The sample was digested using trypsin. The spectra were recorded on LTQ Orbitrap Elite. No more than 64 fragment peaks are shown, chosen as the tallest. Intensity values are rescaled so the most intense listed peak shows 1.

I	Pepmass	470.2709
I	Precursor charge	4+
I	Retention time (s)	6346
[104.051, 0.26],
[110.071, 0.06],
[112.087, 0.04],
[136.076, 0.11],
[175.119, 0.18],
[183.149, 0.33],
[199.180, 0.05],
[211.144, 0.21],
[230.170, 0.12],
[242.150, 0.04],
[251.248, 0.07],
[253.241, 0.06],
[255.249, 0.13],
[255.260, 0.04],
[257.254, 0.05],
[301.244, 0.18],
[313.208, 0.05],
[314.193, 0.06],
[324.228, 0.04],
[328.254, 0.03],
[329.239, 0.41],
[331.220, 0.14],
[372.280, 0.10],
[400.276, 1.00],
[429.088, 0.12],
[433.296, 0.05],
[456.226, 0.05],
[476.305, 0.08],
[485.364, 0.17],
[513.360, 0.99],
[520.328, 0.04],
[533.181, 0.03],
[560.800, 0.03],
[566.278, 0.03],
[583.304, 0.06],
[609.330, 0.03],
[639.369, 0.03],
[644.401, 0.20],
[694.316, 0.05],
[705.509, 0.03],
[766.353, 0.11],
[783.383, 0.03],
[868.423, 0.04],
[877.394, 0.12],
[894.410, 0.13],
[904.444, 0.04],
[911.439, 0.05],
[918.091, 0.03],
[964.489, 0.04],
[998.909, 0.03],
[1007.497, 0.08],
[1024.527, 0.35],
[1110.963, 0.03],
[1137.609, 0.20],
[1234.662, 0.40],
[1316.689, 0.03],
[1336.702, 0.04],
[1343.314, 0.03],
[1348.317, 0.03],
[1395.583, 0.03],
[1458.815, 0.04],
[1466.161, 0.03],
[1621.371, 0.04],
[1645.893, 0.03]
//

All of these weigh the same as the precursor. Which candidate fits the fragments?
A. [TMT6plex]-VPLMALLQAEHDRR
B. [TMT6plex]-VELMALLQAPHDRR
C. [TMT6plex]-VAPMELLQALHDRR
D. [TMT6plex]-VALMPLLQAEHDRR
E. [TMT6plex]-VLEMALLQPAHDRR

The answer is D, [TMT6plex]-VALMPLLQAEHDRR.

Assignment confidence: 99%
Annotated peaks:
| m/z | ion |
|---|---|
| 175.12 | y1 |
| 331.22 | y2 |
| 583.30 | y4 |
| 783.38 | y6 |
| 911.44 | y7 |
| 456.23 | y7++ |
| 1024.53 | y8 |
| 1137.61 | y9 |
| 1234.66 | y10 |
| 329.24 | b1 |
| 400.28 | b2 |
| 513.36 | b3 |
| 644.40 | b4 |
| 313.21 | y2-H2O |
| 314.19 | y2-NH3 |
| 566.28 | y4-NH3 |
| 766.35 | y6-NH3 |
| 894.41 | y7-NH3 |
| 1007.50 | y8-NH3 |
| 560.80 | y9-NH3++ |
| 301.24 | a1 |
| 372.28 | a2 |
| 485.36 | a3 |
| 183.15 | int(PL-CO) |
| 211.14 | int(PL) |
| 242.15 | int(LQ) |
| 324.23 | int(PLL) |
| 104.05 | imm M |
| 110.07 | imm H |
| 112.09 | imm R-NH3 |
| 230.17 | intact tag |